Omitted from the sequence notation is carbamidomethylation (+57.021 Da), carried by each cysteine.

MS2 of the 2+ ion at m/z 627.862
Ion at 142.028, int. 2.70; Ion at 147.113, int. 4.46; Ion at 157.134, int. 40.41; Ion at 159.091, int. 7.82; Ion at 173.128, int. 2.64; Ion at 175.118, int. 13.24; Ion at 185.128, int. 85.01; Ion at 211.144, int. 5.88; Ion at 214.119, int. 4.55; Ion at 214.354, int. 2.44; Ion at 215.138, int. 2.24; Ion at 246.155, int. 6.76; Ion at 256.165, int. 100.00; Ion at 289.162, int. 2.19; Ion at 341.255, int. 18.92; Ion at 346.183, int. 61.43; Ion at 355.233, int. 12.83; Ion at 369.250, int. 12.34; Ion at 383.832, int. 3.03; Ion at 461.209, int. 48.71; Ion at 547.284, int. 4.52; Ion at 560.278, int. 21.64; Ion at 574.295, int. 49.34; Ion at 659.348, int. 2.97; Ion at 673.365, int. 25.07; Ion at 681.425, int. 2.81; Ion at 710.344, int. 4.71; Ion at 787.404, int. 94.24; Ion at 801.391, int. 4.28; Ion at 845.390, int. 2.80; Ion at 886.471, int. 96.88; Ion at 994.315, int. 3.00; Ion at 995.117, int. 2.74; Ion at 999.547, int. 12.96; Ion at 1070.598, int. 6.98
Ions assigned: 157.134 (a2), 175.118 (y1), 185.128 (b2), 214.119 (VN internal), 256.165 (b3), 289.162 (y2), 341.255 (a4), 346.183 (y3), 355.233 (AAIV internal), 369.250 (b4), 461.209 (y4), 574.295 (y5), 673.365 (y6), 681.425 (b7), 787.404 (y7), 886.471 (y8), 999.547 (y9), 1070.598 (y10)
What it could be:
  LAAIVNVIDGNR (confidence 99%)
Bonds covered: 10 of 11
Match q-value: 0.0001
Organism: Caenorhabditis elegans

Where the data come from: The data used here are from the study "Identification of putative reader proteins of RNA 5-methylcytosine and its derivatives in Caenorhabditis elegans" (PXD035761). Sample: Caenorhabditis elegans. Conditions of this sample: material: whole worm lysate, RNA bait pulldown; time: gravid adult; medium: NGM plates with E. coli HB101. Enzyme used for proteolysis: trypsin. What were the spectra measured on? Q Exactive. Fragments with a clear isotope pattern were recalculated as singly charged ions.